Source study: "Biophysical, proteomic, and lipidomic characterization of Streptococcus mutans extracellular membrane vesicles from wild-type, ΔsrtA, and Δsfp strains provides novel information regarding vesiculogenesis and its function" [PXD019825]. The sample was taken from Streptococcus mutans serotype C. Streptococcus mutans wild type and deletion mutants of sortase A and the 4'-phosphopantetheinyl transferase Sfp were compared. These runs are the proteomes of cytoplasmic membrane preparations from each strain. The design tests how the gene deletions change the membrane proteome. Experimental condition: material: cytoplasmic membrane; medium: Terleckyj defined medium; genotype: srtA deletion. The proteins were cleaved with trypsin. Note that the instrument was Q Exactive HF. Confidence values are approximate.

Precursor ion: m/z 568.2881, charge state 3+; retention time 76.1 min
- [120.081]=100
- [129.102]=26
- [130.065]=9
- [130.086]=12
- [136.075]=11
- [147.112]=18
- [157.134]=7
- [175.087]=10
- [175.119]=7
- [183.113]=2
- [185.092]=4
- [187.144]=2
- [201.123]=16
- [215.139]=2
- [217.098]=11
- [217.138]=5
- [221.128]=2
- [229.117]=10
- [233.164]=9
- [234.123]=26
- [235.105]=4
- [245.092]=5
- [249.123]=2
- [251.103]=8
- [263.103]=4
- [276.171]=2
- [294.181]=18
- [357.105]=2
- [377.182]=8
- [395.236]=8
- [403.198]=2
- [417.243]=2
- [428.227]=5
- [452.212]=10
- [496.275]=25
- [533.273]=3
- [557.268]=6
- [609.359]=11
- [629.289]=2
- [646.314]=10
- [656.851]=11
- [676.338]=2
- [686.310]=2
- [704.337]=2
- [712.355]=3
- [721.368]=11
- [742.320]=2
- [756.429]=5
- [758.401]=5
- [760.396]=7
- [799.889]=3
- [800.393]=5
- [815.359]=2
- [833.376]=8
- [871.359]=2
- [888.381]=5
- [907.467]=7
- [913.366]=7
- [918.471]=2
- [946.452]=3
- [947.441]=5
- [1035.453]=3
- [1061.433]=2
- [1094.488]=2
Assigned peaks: 147.112 y1 +K; 294.181 y2 +F; 496.275 y4 +TT; 609.359 y5 +I; 756.429 y6 +F; 656.851 y11 2+; 721.368 y12 2+ +E; 1094.488 b9; 129.102 y1-H2O; 130.086 y1-NH3; 276.171 y2-H2O; 245.092 b2-NH3; 234.123 a2; 187.144 int(IT-CO); 201.123 int(EV-CO); 215.139 int(IT); 221.128 int(TF-CO); 229.117 int(EV); 249.123 int(TF); 428.227 int(VRGD); 120.081 F immonium
Candidate sequences:
  NFEVRGDEFITTFK, 99%
Mods: none; Monoisotopic mass: 1701.8362 Da; Precursor mass error: +3.7 ppm; Backbone bonds with an ion: 7 of 13; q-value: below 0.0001; From protein: UDP-N-acetylmuramoylalanine--D-glutamate ligase (murD, Q8DVE3); Position in protein: 433-446; Order not fixed by the main ion series: N1-F2, V4-E8